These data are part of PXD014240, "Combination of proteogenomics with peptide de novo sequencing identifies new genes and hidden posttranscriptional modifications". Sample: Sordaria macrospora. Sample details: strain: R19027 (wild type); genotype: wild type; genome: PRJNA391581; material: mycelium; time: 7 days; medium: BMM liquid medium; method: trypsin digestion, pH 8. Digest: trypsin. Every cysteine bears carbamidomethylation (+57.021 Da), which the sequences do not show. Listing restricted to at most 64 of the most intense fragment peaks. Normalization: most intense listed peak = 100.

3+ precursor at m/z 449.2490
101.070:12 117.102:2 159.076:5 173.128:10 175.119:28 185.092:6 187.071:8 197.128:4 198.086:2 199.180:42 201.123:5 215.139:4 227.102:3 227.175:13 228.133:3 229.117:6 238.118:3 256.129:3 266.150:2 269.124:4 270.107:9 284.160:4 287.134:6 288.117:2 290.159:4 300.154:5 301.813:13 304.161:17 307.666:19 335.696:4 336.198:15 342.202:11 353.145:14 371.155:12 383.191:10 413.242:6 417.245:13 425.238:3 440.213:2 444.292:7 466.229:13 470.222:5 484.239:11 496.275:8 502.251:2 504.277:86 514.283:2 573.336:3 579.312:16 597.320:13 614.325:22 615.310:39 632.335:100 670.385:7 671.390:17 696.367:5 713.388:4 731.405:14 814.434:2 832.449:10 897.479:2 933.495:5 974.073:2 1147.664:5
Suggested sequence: IIDATTVQSIER
Confidence: 99%
Mods: none
Molecular formula: C57H100N16O21
Calculated monoisotopic mass: 1344.7249 Da
Precursor error: +0.2 ppm
Share of listed intensity explained: 72%
From protein: Coatomer subunit gamma (SMACR_05435, A0A8S8ZPL8)
Protein positions: 127-138
Organism: Sordaria macrospora
Precursor neutral mass: 1344.725 Da
Order not shown by the fragments: none
Peak identities:
632.335,y_5+
504.277,y_4+
199.180,a_2+
615.310,y_5-NH3+
175.119,y_1+
614.325,y_5-H2O+
307.666,y_5-H2O++
304.161,y_2+
731.405,y_6+
227.175,b_2+
597.320,b_6-H2O+
417.245,y_3+
101.070,immonium Q
342.202,b_3+
173.128,int(TV-CO)
832.449,y_7+
270.107,int(DAT-H2O)
496.275,b_5-H2O+
187.071,int(DA)
229.117,int(ID)
287.134,y_2-NH3+
413.242,b_4+
300.154,int(IDA)
159.076,int(DA-CO)
201.123,int(TV)
933.495,y_8+
713.388,y_6-H2O+
228.133,int(VQ)
814.434,y_7-H2O+
514.283,b_5+
288.117,int(DAT)